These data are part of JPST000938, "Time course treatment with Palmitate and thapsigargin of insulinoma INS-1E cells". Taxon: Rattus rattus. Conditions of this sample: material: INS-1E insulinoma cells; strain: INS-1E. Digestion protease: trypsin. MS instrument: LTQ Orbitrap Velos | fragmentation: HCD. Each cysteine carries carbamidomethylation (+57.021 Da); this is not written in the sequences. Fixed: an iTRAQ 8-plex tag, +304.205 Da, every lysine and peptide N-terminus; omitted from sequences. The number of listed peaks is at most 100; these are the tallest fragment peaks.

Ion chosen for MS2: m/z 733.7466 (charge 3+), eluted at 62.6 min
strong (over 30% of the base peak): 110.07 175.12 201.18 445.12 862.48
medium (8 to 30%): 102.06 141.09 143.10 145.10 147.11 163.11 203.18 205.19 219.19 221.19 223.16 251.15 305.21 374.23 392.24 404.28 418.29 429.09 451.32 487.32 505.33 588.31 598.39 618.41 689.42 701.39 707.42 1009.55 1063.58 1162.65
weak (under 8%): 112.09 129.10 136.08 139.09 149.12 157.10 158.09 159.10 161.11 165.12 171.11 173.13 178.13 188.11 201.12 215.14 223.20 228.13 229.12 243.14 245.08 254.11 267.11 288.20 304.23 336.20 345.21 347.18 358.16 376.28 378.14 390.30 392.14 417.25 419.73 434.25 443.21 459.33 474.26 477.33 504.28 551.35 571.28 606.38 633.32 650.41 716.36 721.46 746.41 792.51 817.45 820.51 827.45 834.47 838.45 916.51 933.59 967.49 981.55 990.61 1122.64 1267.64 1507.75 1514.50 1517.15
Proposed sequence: ISTTLIGLEEHLNALDR
Reliability: very high
Calculated monoisotopic mass: 2198.2214 Da | Error: -1.5 ppm | Backbone bonds with an ion: 13 of 16 | Observed mass: 2198.218 Da | Order not shown by the fragments: L8-E9, A14-D16
Peak annotations: 102.06 [immonium E]; 110.07 [immonium H]; 112.09 [immonium R-NH3]; 158.09 [y(1)-NH3]; 175.12 [y(1)]; 305.21 [whole tag]; 390.30 [a(1)]; 418.29 [b(1)]; 419.73 [y(7)++]; 474.26 [y(4)]; 477.33 [a(2)]; 487.32 [b(2)-H2O]; 505.33 [b(2)]; 571.28 [y(5)-NH3]; 588.31 [y(5)]; 606.38 [b(3)]; 689.42 [b(4)-H2O]; 701.39 [y(6)]; 707.42 [b(4)]; 792.51 [a(5)]; 820.51 [b(5)]; 838.45 [y(7)]; 933.59 [b(6)]; 967.49 [y(8)]; 990.61 [b(7)]